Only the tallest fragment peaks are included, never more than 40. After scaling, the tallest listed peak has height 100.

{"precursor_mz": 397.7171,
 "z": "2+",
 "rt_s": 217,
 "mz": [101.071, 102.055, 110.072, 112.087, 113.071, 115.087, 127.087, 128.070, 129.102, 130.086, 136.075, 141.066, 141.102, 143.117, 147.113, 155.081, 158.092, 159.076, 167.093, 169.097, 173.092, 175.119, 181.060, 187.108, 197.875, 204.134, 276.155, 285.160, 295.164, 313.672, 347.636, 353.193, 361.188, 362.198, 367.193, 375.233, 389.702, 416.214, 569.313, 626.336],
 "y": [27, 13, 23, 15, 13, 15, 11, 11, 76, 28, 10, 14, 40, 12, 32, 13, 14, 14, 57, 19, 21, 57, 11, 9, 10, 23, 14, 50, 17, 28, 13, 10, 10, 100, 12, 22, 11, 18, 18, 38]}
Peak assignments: {"175.119": "y1 +R", "375.233": "y3 +TV", "569.313": "y4 +H[Carbamidomethyl]", "285.160": "y4(2+)", "626.336": "y5 +G", "313.672": "y5(2+)", "362.198": "y6(2+) +P", "169.097": "b2 +AP", "158.092": "y1-NH3", "276.155": "y4-H2O(2+)", "353.193": "y6-H2O(2+)", "141.102": "a2", "127.087": "int PG-CO", "155.081": "int PG", "110.072": "imm. H", "112.087": "imm. R-NH3"}
Peptide matches:
* APGH[Carbamidomethyl]TVR, 90%
Modifications: carbamidomethylation on H4
Elemental formula: C33H55N13O10
Calculated monoisotopic mass: 793.4195 Da
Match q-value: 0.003
Precursor neutral mass: 793.420 Da
Residues the ladder does not order: T5-V6

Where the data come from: Proteolytic enzyme: trypsin. Fragmentation: HCD; instrument: Q Exactive HF.